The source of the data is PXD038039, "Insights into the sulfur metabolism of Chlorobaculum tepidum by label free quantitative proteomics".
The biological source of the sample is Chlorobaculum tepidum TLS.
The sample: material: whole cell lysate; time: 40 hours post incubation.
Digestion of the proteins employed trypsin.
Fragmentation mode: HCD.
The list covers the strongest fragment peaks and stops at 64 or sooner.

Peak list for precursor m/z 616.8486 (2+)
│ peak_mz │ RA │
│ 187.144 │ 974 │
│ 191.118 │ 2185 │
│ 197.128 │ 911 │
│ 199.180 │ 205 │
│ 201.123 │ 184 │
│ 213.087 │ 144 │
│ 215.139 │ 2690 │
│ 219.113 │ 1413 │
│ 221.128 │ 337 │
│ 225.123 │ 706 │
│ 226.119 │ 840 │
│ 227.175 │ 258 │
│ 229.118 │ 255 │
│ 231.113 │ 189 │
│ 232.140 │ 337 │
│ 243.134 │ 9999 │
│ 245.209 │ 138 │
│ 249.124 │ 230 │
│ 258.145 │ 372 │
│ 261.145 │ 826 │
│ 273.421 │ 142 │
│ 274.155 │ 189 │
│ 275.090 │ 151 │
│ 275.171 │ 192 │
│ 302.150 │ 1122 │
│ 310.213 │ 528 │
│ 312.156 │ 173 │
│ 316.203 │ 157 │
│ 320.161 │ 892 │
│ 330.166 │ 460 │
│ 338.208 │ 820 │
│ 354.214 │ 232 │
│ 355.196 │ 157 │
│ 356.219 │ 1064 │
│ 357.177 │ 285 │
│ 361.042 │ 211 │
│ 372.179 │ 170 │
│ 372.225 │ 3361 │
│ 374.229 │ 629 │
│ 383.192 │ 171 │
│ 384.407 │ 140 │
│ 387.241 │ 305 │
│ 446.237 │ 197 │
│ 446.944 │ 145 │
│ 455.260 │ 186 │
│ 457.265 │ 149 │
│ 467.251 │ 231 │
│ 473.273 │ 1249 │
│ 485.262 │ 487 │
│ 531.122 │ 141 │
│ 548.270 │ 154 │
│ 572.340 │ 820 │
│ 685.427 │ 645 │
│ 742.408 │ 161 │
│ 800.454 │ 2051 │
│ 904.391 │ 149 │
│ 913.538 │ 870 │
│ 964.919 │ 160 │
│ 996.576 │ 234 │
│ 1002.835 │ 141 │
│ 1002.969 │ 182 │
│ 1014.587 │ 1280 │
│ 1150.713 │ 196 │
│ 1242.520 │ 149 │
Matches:
#1 AFTLDIVTPQK (very high, 99%)
PTMs: none
Monoisotopic mass: 1231.6812 Da
Cleavages seen: 8 of 10
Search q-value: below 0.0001
Source protein: ATP synthase epsilon chain (atpC, Q8KAC8)
Location: 7-17
Organism: Chlorobaculum tepidum
Measured neutral mass: 1231.683 Da
Matched peaks: a2 191.118 | b2 219.113 | y2-NH3 258.145 | y2 275.171 | b3-H2O 302.150 | internal-TLD-H2O 312.156 | b3 320.161 | internal-TLD 330.166 | y3-H2O 354.214 | y3-NH3 355.196 | y3 372.225 | y4-H2O 455.260 | y4 473.273 | b5 548.270 | y5 572.340 | y6 685.427 | b7-H2O 742.408 | y7 800.454 | y8 913.538 | y9-H2O 996.576 | y9 1014.587